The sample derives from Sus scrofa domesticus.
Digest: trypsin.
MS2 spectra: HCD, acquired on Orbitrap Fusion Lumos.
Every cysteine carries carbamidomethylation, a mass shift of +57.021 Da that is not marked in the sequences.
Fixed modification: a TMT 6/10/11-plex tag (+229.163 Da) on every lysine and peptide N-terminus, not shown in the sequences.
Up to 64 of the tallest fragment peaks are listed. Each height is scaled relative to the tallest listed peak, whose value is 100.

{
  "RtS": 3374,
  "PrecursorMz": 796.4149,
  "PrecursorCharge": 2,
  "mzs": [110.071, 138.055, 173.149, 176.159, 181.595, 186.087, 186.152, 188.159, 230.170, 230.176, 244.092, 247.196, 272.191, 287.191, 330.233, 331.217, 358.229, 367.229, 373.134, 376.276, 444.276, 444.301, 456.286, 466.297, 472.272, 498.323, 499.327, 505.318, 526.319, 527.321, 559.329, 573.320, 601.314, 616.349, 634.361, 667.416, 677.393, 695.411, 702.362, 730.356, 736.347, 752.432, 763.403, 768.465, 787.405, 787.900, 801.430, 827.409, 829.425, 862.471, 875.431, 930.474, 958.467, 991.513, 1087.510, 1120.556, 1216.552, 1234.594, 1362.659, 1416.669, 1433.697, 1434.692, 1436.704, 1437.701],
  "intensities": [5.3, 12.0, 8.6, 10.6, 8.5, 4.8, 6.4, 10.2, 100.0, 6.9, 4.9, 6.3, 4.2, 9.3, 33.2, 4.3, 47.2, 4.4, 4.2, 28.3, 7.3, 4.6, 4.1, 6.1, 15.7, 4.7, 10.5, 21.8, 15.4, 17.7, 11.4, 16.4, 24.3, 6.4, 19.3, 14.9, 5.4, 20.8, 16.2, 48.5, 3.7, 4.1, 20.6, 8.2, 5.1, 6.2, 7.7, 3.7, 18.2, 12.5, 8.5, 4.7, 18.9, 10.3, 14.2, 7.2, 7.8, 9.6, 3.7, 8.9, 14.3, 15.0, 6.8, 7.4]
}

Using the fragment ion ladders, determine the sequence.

In neutral form, the 2+ precursor at m/z 796.4149 has a mass of 1590.815 Da.

From the C-terminus, the y series, with water plus one proton (19.018) as its origin:
y1 376.276: +357.258 = K(+229.16)
y2 505.318: +129.042 = E
y3 634.361: +129.043 = E
y4 763.403: +129.042 = E
y5 862.471: +99.068 = V
y6 991.513: +129.042 = E
y7 1120.556: +129.043 = E
y8 1234.594: +114.038 = N
Subtracting the last y ion from MH+: 357.23 = Q with the terminal +229.16

Reading the b ions from the N-terminus, with a proton (1.007) as the start:
b1 358.229: +357.222 = Q with the terminal +229.16
b2 472.272: +114.043 = N
b3 601.314: +129.042 = E
b4 730.356: +129.042 = E
b5 829.425: +99.069 = V
b6 958.467: +129.042 = E
b7 1087.510: +129.043 = E
b8 1216.552: +129.042 = E
End of the b ladder to MH+ - H2O: 357.26 = K(+229.16)

The matched peptide is QNEEVEEEK, calculated mass 1590.814 Da.

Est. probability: 99%
Fragment ions: tag ion at 230.170, b4 at 730.356, b1 at 358.229, a1 at 330.233, y1 at 376.276, b3 at 601.314, y2 at 505.318, y4 at 763.403, y3 at 634.361, b6 at 958.467, b5 at 829.425, a3 at 573.320, a4 at 702.362, b2 at 472.272, b7 at 1087.510, y5 at 862.471, y6 at 991.513, y8 at 1234.594, b8 at 1216.552, a5 at 801.430, a2 at 444.276, y7 at 1120.556, y3-H2O at 616.349, prec-NH3^2 at 787.900, prec-H2O^2 at 787.405, internal-NE at 244.092, a6 at 930.474, internal-NEE at 373.134